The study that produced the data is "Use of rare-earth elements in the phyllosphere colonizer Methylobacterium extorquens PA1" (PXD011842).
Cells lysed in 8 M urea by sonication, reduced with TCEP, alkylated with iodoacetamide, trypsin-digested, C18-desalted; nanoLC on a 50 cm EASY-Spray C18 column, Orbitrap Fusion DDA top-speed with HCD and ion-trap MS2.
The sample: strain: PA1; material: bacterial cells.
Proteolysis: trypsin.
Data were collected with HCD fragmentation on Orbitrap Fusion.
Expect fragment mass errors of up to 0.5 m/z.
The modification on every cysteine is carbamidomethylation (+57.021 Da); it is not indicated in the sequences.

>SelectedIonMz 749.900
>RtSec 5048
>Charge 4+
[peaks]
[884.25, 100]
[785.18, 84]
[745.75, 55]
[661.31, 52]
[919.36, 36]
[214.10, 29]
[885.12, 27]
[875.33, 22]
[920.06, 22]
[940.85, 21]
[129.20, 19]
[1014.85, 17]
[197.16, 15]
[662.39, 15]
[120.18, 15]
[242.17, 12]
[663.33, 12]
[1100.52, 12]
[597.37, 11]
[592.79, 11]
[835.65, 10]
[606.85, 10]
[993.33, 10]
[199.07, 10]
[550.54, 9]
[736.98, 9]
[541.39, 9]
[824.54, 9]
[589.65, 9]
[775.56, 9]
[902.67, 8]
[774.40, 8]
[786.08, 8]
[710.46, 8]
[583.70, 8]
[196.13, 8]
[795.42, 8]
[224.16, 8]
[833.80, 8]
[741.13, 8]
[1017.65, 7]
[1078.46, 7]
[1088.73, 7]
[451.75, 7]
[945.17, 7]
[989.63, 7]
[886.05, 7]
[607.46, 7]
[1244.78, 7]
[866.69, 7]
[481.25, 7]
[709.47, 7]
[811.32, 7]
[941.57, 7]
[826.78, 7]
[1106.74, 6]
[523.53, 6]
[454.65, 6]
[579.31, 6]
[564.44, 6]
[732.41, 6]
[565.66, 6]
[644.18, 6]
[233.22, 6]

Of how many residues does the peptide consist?
The peptide is 26 residues long.

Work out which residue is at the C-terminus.
The residue is lysine (K).

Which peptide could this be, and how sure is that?
QITGVDLDKFLPTPNINLDKIPECQK
Posterior probability: 99%

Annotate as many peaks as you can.
mz,ion
120.18,imm F
129.20,y1-H2O
214.10,a2
224.16,b2-H2O
242.17,b2
451.75,y7 2+
481.25,b5-H2O
564.44,y4
589.65,y15 3+
597.37,b6-NH3
644.18,y5-NH3
661.31,y5
662.39,y5 isotope
709.47,b7-H2O
710.46,b7-NH3
745.75,prec-H2O 4+
774.40,y6
785.18,y13 2+
824.54,b8-H2O
835.65,y14 2+
866.69,y22 3+
884.25,y15 2+
902.67,y7
919.36,y24 3+
940.85,y16 2+
1017.65,y8
1100.52,b10-NH3
1244.78,y10

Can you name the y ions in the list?
y4, y5, y6, y7, y8, y10, y13, y14, y15, y16, y22 and y24.

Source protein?
Manganese catalase (cat, A0A1S1P8D3), residues 199 to 224.

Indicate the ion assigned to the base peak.
The peak at m/z 884.25 is the ion y15 2+, which here means the last 15 residues (PTPNINLDKIPECQK), charge 2+.

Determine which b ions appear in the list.
b2.